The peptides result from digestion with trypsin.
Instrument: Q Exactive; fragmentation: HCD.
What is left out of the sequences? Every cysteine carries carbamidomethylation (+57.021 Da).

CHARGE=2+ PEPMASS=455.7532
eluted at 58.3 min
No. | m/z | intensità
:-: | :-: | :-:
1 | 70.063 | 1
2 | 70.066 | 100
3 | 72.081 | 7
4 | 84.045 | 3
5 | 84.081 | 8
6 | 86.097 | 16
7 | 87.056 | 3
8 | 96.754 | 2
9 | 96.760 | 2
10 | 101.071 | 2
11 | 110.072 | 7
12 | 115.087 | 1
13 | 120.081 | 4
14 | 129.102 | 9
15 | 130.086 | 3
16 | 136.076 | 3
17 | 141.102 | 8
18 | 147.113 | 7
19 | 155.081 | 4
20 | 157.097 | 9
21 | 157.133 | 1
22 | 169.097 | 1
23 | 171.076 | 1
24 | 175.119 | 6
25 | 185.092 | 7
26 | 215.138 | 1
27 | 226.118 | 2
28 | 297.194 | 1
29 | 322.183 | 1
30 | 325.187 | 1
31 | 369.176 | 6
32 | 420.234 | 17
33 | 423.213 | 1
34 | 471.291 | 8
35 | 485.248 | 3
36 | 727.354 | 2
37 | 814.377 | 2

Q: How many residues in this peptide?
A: 9 residues long.

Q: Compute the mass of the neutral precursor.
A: By the relation M = (m/z − 1.00728) × 2, M is 909.492 Da.

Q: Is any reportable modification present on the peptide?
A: No, none.

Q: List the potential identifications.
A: APGVDPQVK
P(correct): 0.99
Runners-up: none

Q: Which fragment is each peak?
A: {"147.113": "y(1) +K", "471.291": "y(4) +PQV", "420.234": "y(8)++", "169.097": "b(2) +AP", "226.118": "b(3) +G", "325.187": "b(4) +V", "129.102": "y(1)-H2O", "130.086": "y(1)-NH3", "141.102": "a(2)", "297.194": "a(4)", "155.081": "internal PG", "157.097": "internal GV", "369.176": "internal PGVD", "70.066": "immonium P", "72.081": "immonium V", "84.045": "immonium Q-NH3", "84.081": "immonium K-NH3", "101.071": "immonium Q"}

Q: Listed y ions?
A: y1, y4 and y8.

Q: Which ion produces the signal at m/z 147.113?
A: m/z 147.113 is due to y(1), that is, the last residue (K), charge 1+.

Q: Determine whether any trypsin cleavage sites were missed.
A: Zero missed sites.

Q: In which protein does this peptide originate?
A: CCR4-NOT transcription complex subunit 2 (TRIADDRAFT_51117, B3SC17, Trichoplax adhaerens), residues 133 to 141.